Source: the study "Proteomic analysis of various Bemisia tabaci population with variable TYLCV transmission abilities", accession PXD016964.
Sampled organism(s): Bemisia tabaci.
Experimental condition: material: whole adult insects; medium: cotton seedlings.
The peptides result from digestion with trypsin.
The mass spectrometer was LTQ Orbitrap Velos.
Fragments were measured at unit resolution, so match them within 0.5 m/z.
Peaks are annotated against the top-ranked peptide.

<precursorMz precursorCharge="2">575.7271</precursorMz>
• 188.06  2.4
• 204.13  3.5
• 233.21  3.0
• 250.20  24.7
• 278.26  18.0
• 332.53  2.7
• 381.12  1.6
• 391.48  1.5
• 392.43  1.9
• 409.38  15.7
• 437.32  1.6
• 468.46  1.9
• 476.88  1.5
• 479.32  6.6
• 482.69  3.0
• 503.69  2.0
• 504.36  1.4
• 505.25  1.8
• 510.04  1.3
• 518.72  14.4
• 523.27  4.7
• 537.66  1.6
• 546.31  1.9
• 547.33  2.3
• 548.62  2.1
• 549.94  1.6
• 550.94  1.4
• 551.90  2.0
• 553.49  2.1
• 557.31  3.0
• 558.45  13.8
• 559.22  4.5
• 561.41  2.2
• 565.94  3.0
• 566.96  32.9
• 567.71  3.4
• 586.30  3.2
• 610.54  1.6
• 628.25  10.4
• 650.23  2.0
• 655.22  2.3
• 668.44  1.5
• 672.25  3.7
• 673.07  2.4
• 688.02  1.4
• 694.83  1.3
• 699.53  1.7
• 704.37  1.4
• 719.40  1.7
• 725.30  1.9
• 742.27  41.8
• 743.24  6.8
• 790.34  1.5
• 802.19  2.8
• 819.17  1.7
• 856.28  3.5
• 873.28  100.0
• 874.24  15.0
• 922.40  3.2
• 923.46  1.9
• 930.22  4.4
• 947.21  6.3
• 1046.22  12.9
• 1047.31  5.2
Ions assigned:
y2 204.13
y4 479.32
y5 628.25
y6 742.27
y7 873.28
y8++ 518.72
b2 278.26
b3 409.38
b4 523.27
b5 672.25
b7 947.21
y7-NH3 856.28
b5-NH3 655.22
b6-NH3 802.19
b7-NH3 930.22
a2 250.20
prec-H2O++ 566.96
y6 isotope 743.24
y7 isotope 874.24
Putative peptide: NYMNC(+45.99)FQGK
Probability correct: 99%
Modifications: methylthio (MMTS) blocking on C5
Intensity explained: 73%
Bonds covered: 6 of 8
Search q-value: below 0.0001
Residues whose order the peaks leave open: F6-Q7, G8-K9